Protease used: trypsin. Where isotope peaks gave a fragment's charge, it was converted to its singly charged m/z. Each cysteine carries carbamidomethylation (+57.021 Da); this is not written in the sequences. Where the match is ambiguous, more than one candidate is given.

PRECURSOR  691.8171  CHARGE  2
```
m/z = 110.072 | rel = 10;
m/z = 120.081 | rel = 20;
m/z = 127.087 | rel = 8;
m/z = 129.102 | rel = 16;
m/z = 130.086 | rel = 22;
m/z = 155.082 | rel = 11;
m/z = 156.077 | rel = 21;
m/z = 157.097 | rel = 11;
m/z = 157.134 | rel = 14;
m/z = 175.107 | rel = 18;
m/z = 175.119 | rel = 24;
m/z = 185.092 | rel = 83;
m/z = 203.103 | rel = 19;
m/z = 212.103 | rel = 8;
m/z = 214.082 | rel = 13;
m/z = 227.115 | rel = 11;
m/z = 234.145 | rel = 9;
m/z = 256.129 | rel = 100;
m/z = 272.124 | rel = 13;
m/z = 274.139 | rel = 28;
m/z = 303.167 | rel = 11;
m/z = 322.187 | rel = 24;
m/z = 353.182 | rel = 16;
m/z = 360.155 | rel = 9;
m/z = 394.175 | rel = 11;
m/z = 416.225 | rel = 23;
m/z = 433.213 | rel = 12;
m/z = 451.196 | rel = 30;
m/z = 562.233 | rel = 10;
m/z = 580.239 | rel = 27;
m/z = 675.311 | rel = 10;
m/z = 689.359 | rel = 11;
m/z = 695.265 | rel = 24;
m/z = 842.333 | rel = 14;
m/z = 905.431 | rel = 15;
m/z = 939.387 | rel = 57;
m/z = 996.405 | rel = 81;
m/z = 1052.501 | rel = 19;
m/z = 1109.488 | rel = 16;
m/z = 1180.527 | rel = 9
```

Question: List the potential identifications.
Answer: TTALGPFDEGCSK
Match confidence: confident
Lower-ranked matches: none close

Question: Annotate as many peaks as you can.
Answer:
120.08: imm F
127.09: int. GP-CO
129.10: y1-H2O
130.09: y1-NH3
155.08: int. GP
175.11: a2
185.09: b2-H2O
203.10: b2
234.15: y2
256.13: b3-H2O
274.14: b3
360.16: int. PFD
394.18: y3
451.20: y4
562.23: y5-H2O
580.24: y5
695.27: y6
842.33: y7
939.39: y8
996.41: y9
1109.49: y10
1180.53: y11

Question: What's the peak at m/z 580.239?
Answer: Ion: y5. m/z: 580.239. Corresponds to the last 5 residues (EGCSK), charge 1+.